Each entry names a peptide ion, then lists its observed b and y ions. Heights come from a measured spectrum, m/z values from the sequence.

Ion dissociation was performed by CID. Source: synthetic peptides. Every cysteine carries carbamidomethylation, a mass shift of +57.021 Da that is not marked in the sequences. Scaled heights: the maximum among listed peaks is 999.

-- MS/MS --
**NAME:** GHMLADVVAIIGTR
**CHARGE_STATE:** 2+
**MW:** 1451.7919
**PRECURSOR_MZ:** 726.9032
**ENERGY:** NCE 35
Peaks
276.17 / 48 (y2)
326.13 / 497 (b3)
333.19 / 327 (y3)
365.23 / 20 (y7^2+)
412.21 / 43 (b8^2+)
439.21 / 299 (b4)
446.27 / 448 (y4)
472.28 / 15 (y9^2+)
504.27 / 18 (b10^2+)
510.25 / 451 (b5)
559.36 / 332 (y5)
564.34 / 27 (y11^2+)
589.32 / 37 (b12^2+)
625.28 / 290 (b6)
629.86 / 32 (y12^2+)
630.39 / 594 (y6)
639.85 / 31 (b13^2+)
698.39 / 625 (y13^2+)
729.46 / 44 (y7)
823.41 / 526 (b8)
828.53 / 481 (y8)
894.45 / 325 (b9)
943.56 / 768 (y9)
1007.53 / 461 (b10)
1014.59 / 999 (y10)
1120.62 / 403 (b11)
1127.68 / 720 (y11)
1177.64 / 109 (b12)
1258.72 / 653 (y12)
1278.69 / 68 (b13)

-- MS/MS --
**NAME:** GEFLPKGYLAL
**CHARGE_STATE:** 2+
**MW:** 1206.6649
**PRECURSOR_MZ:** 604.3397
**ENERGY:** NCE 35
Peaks
187.07 / 13 (b2)
203.14 / 75 (y2)
316.22 / 12 (y3)
334.14 / 173 (b3)
381.23 / 10 (y7^2+)
437.77 / 2 (y8^2+)
446.73 / 14 (b8^2+)
447.22 / 221 (b4)
479.29 / 4 (y4)
503.27 / 84 (b9^2+)
511.31 / 85 (y9^2+)
536.31 / 6 (y5)
538.79 / 999 (b10^2+)
544.28 / 10 (b5)
575.83 / 7 (y10^2+)
664.40 / 10 (y6)
672.37 / 14 (b6)
729.39 / 4 (b7)
761.46 / 546 (y7)
874.54 / 63 (y8)
892.46 / 40 (b8)
1005.54 / 272 (b9)
1021.61 / 47 (y9)
1076.58 / 172 (b10)

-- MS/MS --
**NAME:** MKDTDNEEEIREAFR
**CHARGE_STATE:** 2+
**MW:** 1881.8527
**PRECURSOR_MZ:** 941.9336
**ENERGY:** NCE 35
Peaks
322.19 / 10 (y2)
375.17 / 12 (b3)
393.22 / 64 (y3)
460.75 / 23 (y7^2+)
476.22 / 7 (b4)
482.19 / 2 (b8^2+)
522.27 / 56 (y4)
525.27 / 32 (y8^2+)
546.71 / 1 (b9^2+)
591.24 / 52 (b5)
603.25 / 2 (b10^2+)
646.82 / 426 (y10^2+)
678.37 / 11 (y5)
681.30 / 2 (b11^2+)
704.33 / 38 (y11^2+)
705.29 / 9 (b6)
754.85 / 999 (y12^2+)
781.34 / 13 (b13^2+)
791.45 / 108 (y6)
812.37 / 174 (y13^2+)
834.33 / 27 (b7)
854.88 / 22 (b14^2+)
876.41 / 20 (y14^2+)
920.49 / 105 (y7)
963.37 / 17 (b8)
1049.54 / 49 (y8)
1092.42 / 39 (b9)
1178.58 / 11 (y9)
1205.50 / 11 (b10)
1292.62 / 74 (y10)
1361.60 / 21 (b11)
1407.65 / 3 (y11)
1490.64 / 51 (b12)
1508.70 / 3 (y12)
1561.68 / 11 (b13)
1623.72 / 3 (y13)
1708.75 / 47 (b14)

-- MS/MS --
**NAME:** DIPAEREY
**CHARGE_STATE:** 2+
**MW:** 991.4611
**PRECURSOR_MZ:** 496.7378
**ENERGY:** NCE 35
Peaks
182.08 / 7 (y1)
229.12 / 50 (b2)
311.12 / 1 (y2)
326.17 / 3 (b3)
334.16 / 1 (y5^2+)
382.68 / 999 (y6^2+)
397.21 / 5 (b4)
406.20 / 3 (b7^2+)
439.22 / 3 (y7^2+)
467.22 / 7 (y3)
526.25 / 3 (b5)
596.27 / 10 (y4)
667.30 / 10 (y5)
682.35 / 4 (b6)
764.36 / 199 (y6)
811.39 / 15 (b7)
877.44 / 1 (y7)

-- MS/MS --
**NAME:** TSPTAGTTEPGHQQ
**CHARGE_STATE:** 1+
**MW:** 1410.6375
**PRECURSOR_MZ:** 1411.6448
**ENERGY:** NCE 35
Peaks
412.19 / 44 (y3)
469.22 / 4 (y4)
566.27 / 999 (y5)
616.29 / 4 (b7)
695.31 / 51 (y6)
717.34 / 7 (b8)
796.36 / 61 (y7)
846.38 / 45 (b9)
897.41 / 60 (y8)
954.43 / 177 (y9)
1000.46 / 24 (b11)
1025.46 / 90 (y10)
1126.51 / 15 (y11)
1137.52 / 576 (b12)
1223.57 / 624 (y12)
1265.58 / 864 (b13)
1310.60 / 38 (y13)

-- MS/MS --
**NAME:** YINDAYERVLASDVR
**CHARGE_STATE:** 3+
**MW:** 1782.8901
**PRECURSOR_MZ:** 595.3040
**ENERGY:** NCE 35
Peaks
175.12 / 2 (y1)
274.15 / 110 (y5^2+)
274.19 / 110 (y2)
277.15 / 59 (b2)
389.21 / 8 (y3)
391.20 / 12 (b3)
458.27 / 14 (y8^2+)
476.25 / 43 (y4)
506.22 / 17 (b4)
513.24 / 24 (b8^2+)
522.79 / 27 (y9^2+)
547.28 / 145 (y5)
562.77 / 61 (b9^2+)
604.33 / 43 (y10^2+)
619.31 / 79 (b10^2+)
639.84 / 55 (y11^2+)
654.83 / 40 (b11^2+)
660.37 / 51 (y6)
697.36 / 76 (y12^2+)
698.35 / 20 (b12^2+)
740.33 / 5 (b6)
754.38 / 999 (y13^2+)
755.86 / 99 (b13^2+)
759.44 / 7 (y7)
805.40 / 7 (b14^2+)
810.92 / 43 (y14^2+)
869.37 / 2 (b7)
1025.47 / 5 (b8)
1124.54 / 27 (b9)
1237.62 / 6 (b10)

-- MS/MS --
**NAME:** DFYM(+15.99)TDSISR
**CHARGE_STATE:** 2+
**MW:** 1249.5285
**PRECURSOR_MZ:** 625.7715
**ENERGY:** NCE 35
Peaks
175.12 / 2 (y1)
262.15 / 180 (y2)
263.10 / 133 (b2)
289.15 / 1 (y5^2+)
375.24 / 63 (y3)
413.19 / 9 (y7^2+)
426.17 / 130 (b3)
462.27 / 135 (y4)
494.72 / 999 (y8^2+)
568.26 / 61 (y9^2+)
573.20 / 230 (b4)
577.29 / 198 (y5)
674.25 / 74 (b5)
678.34 / 463 (y6)
789.28 / 64 (b6)
825.38 / 386 (y7)
876.31 / 37 (b7)
988.44 / 296 (y8)
989.39 / 184 (b8)
1076.42 / 35 (b9)

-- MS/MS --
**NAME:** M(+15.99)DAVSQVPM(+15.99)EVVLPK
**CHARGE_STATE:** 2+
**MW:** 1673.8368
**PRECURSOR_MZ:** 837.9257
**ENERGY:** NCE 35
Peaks
244.17 / 47 (y2)
263.07 / 36 (b2)
334.11 / 121 (b3)
357.25 / 85 (y3)
416.24 / 2 (y7^2+)
433.18 / 118 (b4)
456.32 / 38 (y4)
464.76 / 2 (y8^2+)
514.30 / 11 (y9^2+)
520.21 / 23 (b5)
555.39 / 22 (y5)
578.33 / 4 (y10^2+)
621.84 / 5 (y11^2+)
648.27 / 84 (b6)
671.38 / 5 (y12^2+)
684.43 / 20 (y6)
747.33 / 438 (b7)
831.46 / 2 (y7)
928.52 / 999 (y8)
991.42 / 6 (b9)
1027.59 / 280 (y9)
1120.46 / 13 (b10)
1155.64 / 118 (y10)
1219.53 / 47 (b11)
1242.68 / 526 (y11)
1318.60 / 143 (b12)
1341.74 / 94 (y12)
1412.78 / 14 (y13)
1431.69 / 321 (b13)
1528.74 / 3 (b14)

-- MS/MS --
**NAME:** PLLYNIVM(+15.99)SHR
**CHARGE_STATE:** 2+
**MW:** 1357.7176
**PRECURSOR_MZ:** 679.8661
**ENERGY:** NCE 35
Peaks
211.14 / 120 (b2)
312.18 / 173 (y2)
323.16 / 26 (y5^2+)
324.23 / 243 (b3)
379.70 / 73 (y6^2+)
399.21 / 253 (y3)
487.29 / 155 (b4)
518.26 / 98 (y8^2+)
546.25 / 327 (y4)
574.80 / 860 (y9^2+)
592.81 / 43 (b10^2+)
601.33 / 130 (b5)
631.34 / 277 (y10^2+)
645.31 / 999 (y5)
714.42 / 220 (b6)
758.40 / 330 (y6)
813.49 / 178 (b7)
872.44 / 637 (y7)
960.52 / 100 (b8)
1035.50 / 644 (y8)
1047.55 / 375 (b9)
1148.59 / 364 (y9)
1184.61 / 126 (b10)
1261.67 / 37 (y10)

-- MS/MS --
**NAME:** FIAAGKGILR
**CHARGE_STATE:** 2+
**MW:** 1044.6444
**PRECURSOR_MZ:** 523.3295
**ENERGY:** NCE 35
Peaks
175.12 / 75 (y1)
261.16 / 211 (b2)
288.20 / 59 (y2)
293.71 / 14 (y5^2+)
294.68 / 2 (b6^2+)
322.22 / 40 (y6^2+)
323.19 / 14 (b7^2+)
332.20 / 195 (b3)
357.73 / 121 (y7^2+)
393.25 / 999 (y8^2+)
401.29 / 61 (y3)
403.23 / 66 (b4)
436.27 / 20 (b9^2+)
449.80 / 177 (y9^2+)
458.31 / 294 (y4)
460.26 / 51 (b5)
586.40 / 114 (y5)
588.35 / 35 (b6)
643.42 / 409 (y6)
645.37 / 30 (b7)
714.46 / 273 (y7)
758.46 / 43 (b8)
785.50 / 749 (y8)
871.54 / 53 (b9)
898.58 / 3 (y9)